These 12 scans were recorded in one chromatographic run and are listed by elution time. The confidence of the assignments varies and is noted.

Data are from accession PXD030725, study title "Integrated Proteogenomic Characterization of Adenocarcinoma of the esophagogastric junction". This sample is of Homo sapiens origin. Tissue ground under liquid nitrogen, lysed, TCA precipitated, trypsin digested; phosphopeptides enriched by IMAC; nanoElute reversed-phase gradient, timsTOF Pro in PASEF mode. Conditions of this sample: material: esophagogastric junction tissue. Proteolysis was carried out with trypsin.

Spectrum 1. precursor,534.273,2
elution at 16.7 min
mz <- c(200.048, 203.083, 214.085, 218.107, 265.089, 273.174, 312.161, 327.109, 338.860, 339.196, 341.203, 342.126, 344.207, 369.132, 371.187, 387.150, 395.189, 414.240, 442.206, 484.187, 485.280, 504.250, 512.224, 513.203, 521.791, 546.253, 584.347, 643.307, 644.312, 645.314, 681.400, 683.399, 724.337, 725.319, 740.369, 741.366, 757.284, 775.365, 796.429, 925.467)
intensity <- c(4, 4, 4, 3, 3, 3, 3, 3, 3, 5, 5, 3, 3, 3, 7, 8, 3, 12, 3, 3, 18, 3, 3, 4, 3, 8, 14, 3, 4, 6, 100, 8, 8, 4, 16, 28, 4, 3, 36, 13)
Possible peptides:
* AAEDPVAAAPR [99%]
Elemental formula: C45H74N14O16
Calculated mass: 1066.5407 Da
Cleavages seen: 6 of 10
Ions assigned:
y4	414.240
y5 +A	485.280
y6 +V	584.347
y7 +P	681.400
y7^2	341.203
y8 +D	796.429
y9 +E	925.467
b4	387.150
int EDP	342.126

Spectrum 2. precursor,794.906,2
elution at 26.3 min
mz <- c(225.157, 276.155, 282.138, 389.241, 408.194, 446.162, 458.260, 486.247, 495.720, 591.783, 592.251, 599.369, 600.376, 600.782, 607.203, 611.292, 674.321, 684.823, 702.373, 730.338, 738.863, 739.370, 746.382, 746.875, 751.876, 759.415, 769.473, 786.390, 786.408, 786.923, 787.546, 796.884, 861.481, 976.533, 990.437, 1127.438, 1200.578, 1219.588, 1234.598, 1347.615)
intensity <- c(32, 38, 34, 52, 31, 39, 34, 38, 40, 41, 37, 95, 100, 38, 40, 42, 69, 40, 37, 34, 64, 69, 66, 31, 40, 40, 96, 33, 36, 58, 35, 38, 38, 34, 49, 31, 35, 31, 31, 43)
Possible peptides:
* LKEC[Carbamidomethyl]C[Carbamidomethyl]EK[Acetyl]PLLEK [40%]
Ions assigned:
y2 +EK	276.155
y3 +L	389.241
y5 +PL	599.369
y6 +K[Acetyl]	769.473
y10	1347.615
y10^2	674.321
b7	990.437
b7^2	495.720
b9 +PL	1200.578
b9^2	600.782
b2-NH3	225.157
b9-H2O^2	591.783
prec-NH3^2	786.390

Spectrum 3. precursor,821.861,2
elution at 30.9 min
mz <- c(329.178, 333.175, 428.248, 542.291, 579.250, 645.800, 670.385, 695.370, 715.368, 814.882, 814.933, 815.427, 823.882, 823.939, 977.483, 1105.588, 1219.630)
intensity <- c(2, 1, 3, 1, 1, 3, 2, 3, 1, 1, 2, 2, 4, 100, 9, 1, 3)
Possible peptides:
* EEYMLNNAVGSC[Carbamidomethyl]QK [60%]
Ions assigned:
y5	579.250

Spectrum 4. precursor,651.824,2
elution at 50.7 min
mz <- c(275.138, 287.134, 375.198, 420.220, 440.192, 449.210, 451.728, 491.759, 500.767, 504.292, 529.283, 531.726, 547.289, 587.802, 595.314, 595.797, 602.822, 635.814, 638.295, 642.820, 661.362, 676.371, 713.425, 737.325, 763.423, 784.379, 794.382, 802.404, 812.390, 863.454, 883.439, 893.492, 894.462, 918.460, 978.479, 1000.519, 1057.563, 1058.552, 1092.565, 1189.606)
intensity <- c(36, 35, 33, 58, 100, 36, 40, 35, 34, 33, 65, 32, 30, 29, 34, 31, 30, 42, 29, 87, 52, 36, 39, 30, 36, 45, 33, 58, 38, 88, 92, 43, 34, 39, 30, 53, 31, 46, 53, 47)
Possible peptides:
* [Delta:H(2)C(2)]-EFHTTGLAWSK [80%]
Ions assigned:
y3 +WSK	420.220
y6 +GLA	661.362
y8 +TT	863.454
y9 +H	1000.519
y9^2	500.767
b3 +[Delta:H(2)C(2)]-EFH	440.192
b7	812.390
b8 +A	883.439
y9-H2O^2	491.759
b7-H2O	794.382
a2	275.138
prec-H2O^2	642.820

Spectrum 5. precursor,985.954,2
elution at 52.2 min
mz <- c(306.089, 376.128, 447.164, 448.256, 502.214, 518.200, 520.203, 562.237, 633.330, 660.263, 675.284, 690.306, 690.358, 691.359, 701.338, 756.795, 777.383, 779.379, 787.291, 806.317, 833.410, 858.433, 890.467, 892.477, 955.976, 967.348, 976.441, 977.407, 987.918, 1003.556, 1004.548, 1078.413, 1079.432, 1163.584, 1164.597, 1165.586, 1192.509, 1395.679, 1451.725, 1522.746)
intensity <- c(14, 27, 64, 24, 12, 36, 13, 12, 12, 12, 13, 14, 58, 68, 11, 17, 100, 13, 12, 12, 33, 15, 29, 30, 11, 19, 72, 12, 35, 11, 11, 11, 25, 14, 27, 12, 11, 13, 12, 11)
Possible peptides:
* SNNM[Oxidation]ATNGC[Carbamidomethyl]ILLGETTEK as its M+2 isotope [60%]
Ions assigned:
y7	777.383
y8 +L	890.467
y9 +I	1003.556
y10 +C[Carbamidomethyl]	1163.584
b8	806.317
b10 +C[Carbamidomethyl]I	1079.432
b11 +L	1192.509
prec-NH3^2	976.441
y10 isotope	1164.597

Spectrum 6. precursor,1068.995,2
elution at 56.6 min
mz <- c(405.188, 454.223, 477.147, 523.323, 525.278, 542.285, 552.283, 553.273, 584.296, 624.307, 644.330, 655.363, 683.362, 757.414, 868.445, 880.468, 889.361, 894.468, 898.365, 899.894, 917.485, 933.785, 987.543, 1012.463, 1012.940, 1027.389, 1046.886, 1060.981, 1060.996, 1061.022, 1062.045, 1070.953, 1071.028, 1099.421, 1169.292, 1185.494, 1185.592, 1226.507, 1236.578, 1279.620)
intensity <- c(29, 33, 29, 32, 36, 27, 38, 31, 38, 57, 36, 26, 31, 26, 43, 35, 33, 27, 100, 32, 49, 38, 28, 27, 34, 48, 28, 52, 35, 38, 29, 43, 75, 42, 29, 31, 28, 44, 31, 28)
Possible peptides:
* ILDGNAVDLQAEC[Carbamidomethyl]DAFEEK [75%]
Ions assigned:
y7	898.365
y8 +E	1027.389
y10 +QA	1226.507
y18^2	1012.463
b6	584.296
b7 +V	683.362
b9-NH3	894.468

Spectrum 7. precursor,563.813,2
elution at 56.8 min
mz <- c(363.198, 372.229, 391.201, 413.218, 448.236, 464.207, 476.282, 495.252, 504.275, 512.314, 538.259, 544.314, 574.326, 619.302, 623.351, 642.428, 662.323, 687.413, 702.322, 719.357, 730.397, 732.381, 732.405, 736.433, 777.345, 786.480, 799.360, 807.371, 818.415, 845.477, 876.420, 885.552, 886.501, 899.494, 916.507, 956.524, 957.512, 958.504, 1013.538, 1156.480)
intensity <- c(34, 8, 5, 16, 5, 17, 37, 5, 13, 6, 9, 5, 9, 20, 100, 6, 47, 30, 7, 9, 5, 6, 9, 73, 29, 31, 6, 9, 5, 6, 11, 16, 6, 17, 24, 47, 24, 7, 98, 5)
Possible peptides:
* IGGYIFLSTR [99%]
Elemental formula: C53H83N13O14
Calculated mass: 1125.6182 Da
Cleavages seen: 7 of 9
Ions assigned:
y3 +STR	363.198
y4 +L	476.282
y5 +F	623.351
y6 +I	736.433
y7 +Y	899.494
y8 +G	956.524
y9 +G	1013.538
b4	391.201
b5 +I	504.275

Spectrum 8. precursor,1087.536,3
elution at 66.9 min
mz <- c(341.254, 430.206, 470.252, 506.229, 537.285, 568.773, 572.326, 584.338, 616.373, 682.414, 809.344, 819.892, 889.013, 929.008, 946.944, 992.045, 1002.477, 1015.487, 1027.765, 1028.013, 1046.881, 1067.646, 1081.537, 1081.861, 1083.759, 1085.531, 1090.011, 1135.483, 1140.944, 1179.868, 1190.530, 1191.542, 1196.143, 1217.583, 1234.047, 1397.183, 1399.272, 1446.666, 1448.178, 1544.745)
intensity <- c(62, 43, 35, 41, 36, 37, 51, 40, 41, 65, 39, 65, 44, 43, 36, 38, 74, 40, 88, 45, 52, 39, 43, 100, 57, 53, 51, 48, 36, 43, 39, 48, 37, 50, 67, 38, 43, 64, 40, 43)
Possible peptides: unidentified

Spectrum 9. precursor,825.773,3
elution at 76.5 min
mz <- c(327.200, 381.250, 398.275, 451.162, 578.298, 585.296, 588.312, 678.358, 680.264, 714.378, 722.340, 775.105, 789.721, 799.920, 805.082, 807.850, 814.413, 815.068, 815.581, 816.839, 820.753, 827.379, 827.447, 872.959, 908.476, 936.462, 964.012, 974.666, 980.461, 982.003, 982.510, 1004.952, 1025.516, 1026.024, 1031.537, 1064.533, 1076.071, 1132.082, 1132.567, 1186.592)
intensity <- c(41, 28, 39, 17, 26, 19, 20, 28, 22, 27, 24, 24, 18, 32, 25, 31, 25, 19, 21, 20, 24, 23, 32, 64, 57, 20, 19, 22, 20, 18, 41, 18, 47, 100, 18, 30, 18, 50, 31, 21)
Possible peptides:
* VLNVSFAFELMQDGGLEKPKPR [90%]
Elemental formula: C112H179N29O32S
Calculated mass: 2474.2992 Da
Cleavages seen: 7 of 21
Ions assigned:
y12^2	678.358
y15^2 +FEL	872.959
y16^2 +A	908.476
y17^2 +F	982.003
y18^2 +S	1025.516
y20^2 +NV	1132.082
b3 +VLN	327.200
b7-NH3	714.378
y17^2 isotope	982.510
y18^2 isotope	1026.024

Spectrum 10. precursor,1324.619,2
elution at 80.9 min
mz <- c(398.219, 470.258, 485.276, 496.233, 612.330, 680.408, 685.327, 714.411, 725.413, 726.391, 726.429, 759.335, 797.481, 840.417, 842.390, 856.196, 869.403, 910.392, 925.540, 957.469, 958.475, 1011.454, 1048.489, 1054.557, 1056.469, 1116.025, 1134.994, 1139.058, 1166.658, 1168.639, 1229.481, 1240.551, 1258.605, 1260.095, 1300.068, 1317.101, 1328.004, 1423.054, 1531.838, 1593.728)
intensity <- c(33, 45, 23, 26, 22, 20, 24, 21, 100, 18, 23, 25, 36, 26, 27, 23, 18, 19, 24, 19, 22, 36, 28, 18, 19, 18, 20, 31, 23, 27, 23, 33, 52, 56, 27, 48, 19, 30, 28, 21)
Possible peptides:
* VEQIAAIAQELNELDYYDSHNVN [25%]
Ions assigned:
b4	470.258
b6 +AA	612.330
b7 +I	725.413
b11	1166.658
b22^2	1258.605

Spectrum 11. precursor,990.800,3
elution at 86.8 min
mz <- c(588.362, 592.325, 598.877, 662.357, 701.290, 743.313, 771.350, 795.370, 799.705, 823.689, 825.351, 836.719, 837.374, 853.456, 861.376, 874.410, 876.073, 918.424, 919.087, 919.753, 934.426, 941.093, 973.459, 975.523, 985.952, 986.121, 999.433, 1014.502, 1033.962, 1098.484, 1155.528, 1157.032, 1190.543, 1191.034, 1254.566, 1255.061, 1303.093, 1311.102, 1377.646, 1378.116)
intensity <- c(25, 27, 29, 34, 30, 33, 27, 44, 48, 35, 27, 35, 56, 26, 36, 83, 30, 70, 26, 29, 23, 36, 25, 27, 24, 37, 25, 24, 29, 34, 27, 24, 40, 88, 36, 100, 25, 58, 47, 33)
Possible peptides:
* PEEVHHGEEEVETFAFQAEIAQLMSL [90%]
Elemental formula: C131H196N32O45S
Calculated mass: 2969.3753 Da
Cleavages seen: 10 of 25
Ions assigned:
y6	662.357
y9 +AEI	975.523
b12^2	701.290
b14^2 +TF	825.351
b16^2 +AF	934.426
b18^2 +QA	1033.962
b19^2 +E	1098.484
b21^2 +IA	1190.543
b22^2 +Q	1254.566
b23^2 +L	1311.102
b22^2 isotope	1255.061

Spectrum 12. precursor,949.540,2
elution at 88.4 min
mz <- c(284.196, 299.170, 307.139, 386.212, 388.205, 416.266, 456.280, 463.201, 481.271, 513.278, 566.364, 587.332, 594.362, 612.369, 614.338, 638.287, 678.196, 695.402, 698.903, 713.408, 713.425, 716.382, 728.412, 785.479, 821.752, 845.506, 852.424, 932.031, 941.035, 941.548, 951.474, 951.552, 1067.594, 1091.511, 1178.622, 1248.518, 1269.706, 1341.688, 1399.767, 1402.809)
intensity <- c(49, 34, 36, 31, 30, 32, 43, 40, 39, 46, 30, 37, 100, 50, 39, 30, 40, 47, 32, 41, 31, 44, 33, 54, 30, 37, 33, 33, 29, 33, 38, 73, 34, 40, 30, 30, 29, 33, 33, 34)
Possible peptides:
* AGVASLLTTAEVVVTEIPK [70%]
Ions assigned:
y5	587.332
y7 +VV	785.479
b4	299.170
b7 +SLL	612.369
b8 +T	713.425
y10-NH3	1067.594
y12-NH3	1269.706
b6-H2O	481.271
b7-H2O	594.362
b8-H2O	695.402
prec-NH3^2	941.035